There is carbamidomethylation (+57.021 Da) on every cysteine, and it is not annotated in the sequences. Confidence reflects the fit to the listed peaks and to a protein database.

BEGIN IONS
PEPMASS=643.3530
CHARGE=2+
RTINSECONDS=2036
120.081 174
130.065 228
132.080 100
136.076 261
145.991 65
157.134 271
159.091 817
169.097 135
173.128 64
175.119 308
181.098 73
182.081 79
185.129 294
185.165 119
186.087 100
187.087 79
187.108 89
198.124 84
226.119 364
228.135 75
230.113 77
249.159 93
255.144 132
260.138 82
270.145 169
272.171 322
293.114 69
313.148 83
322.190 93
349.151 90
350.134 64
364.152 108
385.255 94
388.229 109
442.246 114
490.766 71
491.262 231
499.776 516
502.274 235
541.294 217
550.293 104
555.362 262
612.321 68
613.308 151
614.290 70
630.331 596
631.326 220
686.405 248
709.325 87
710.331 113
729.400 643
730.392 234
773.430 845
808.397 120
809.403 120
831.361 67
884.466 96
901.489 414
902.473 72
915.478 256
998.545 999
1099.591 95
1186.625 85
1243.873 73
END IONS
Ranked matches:
1. VSTPQSMGLIPR: very strong, 99%
Elemental formula: C55H96N16O17S | Error: +4.2 ppm | Explained intensity: 48% | Bonds covered: 10 of 11 | Organism: Olea europaea | Precursor neutral mass: 1284.691 Da | Residues the ladder does not order: G8-L9
Fragment annotation:
ion	m/z
b2-H2O	169.097
y1	175.119
b2	187.108
internal PQ-CO	198.124
internal PQ	226.119
y2-NH3	255.144
b3-H2O	270.145
y2	272.171
internal PQS	313.148
y3	385.255
y8-H2O^2	442.246
y9-H2O^2	490.766
y9-NH3^2	491.262
y9^2	499.776
y10-H2O^2	541.294
y10^2	550.293
y5	555.362
y6	686.405
y7	773.430
y8-NH3	884.466
y8	901.489
y9	998.545
y10	1099.591
y11	1186.625

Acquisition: Source organism: Olea europaea subsp. europaea. Sample conditions: strain: cultivar Galega vulgar, embryogenic line; material: conditioned culture medium (secretome). The digesting enzyme was trypsin. Mass spectrometer: Orbitrap Exploris 240.